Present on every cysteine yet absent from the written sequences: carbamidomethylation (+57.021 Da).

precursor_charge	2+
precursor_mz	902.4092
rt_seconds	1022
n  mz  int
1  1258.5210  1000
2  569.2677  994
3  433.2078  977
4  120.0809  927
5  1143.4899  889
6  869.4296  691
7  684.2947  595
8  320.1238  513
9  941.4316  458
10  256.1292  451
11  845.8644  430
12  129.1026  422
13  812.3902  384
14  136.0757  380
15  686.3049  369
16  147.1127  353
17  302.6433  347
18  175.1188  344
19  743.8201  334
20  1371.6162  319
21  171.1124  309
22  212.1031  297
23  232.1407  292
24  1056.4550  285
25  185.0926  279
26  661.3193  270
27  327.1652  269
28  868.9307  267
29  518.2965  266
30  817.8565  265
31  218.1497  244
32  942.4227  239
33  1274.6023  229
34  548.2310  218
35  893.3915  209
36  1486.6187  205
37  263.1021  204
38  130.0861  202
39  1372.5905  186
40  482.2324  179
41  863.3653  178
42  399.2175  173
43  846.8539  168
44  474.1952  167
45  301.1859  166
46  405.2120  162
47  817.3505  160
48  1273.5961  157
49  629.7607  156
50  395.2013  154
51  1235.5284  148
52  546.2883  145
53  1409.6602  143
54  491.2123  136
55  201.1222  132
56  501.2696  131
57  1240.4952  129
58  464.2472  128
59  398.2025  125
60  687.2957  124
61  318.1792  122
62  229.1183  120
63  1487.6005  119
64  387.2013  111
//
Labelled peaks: 175.1188 (y1 +R), 232.1407 (y2 +G), 395.2013 (y3 +Y), 482.2324 (y4 +S), 569.2677 (y5 +S), 684.2947 (y6 +D), 812.3902 (y7 +K), 941.4316 (y8 +E), 1056.4550 (y9 +D), 1143.4899 (y10 +S), 1258.5210 (y11 +D), 629.7607 (y11 2+), 1371.6162 (y12 +L), 686.3049 (y12 2+), 1486.6187 (y13 +D), 743.8201 (y13 2+), 817.3505 (y14 2+ +F), 845.8644 (y15 2+ +G), 171.1124 (b2 +IG), 318.1792 (b3 +F), 433.2078 (b4 +D), 546.2883 (b5 +L), 661.3193 (b6 +D), 863.3653 (b8 +SD), 1235.5284 (b11 +EKD), 1240.4952 (y11-H2O), 405.2120 (a4), 518.2965 (a5), 893.3915 (precursor-H2O 2+), 201.1222 (int DL-CO), 229.1183 (int DL), 263.1021 (int FD), 320.1238 (int GFD), 491.2123 (int FDLD), 120.0809 (Imm-F), 136.0757 (Imm-Y), 817.8565 (y14 2+ 13C)
Top hit: IGFDLDSDEKDSSYGR, confident, 99%
Modified residues: none
Chemical formula: C76H114N20O31
Calculated monoisotopic mass: 1802.7959 Da
Matched intensity: 67%
Source protein: Clp R domain-containing protein (LOC100825356, I1ITH3)
Residues: 768-783
Taxon: Brachypodium distachyon
Precursor neutral mass: 1802.804 Da
Residues the ladder does not order: none

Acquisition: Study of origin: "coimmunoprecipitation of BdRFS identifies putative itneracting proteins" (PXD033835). Species of origin: Brachypodium distachyon. The sample: material: leaf; health: healthy; extract: co-immunoprecipitation eluate, in-gel trypsin digest. Protease: trypsin. Tandem mass spectra were obtained on Q Exactive HF by means of HCD fragmentation.